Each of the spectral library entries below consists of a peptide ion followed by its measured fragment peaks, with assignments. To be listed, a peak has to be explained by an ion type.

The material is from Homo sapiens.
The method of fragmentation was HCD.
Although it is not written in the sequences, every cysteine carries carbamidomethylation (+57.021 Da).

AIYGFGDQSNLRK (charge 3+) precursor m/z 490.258
120.0813  425 = imm. F
129.1027  128 = y1-H2O
130.0866  34 = y1-NH3
136.0760  644 = imm. Y
147.1132  56 = y1
157.1339  999 = a2
177.1020  148 = int(GF-CO)
185.1287  215 = b2
193.0975  51 = int(YG-CO)
205.0974  83 = int(GF)
221.0924  126 = int(YG)
262.1190  24 = int(GFG)
303.2142  41 = y2
320.1243  46 = int(FGD)
364.2144  20 = y6-H2O^2
364.7067  55 = y6-NH3^2
368.1624  24 = int(YGF)
373.2209  60 = y6^2
377.1445  27 = int(GFGD)
416.3010  33 = y3
430.7336  51 = y7^2
450.7327  22 = y8-NH3^2
459.2446  194 = y8^2
530.3417  56 = y4
532.7789  266 = y9^2
552.2842  28 = b5
552.7794  36 = y10-NH3^2
561.2897  474 = y10^2
600.3501  23 = y5-NH3
617.3748  166 = y5
633.8155  49 = y11-H2O^2
634.3107  63 = y11-NH3^2
642.8212  493 = y11^2
728.4048  45 = y6-NH3
745.4324  208 = y6
860.4579  94 = y7
899.4647  20 = y8-H2O
900.4556  44 = y8-NH3
917.4811  269 = y8
1064.5474  51 = y9
1121.5693  79 = y10
ID confidence: 0.99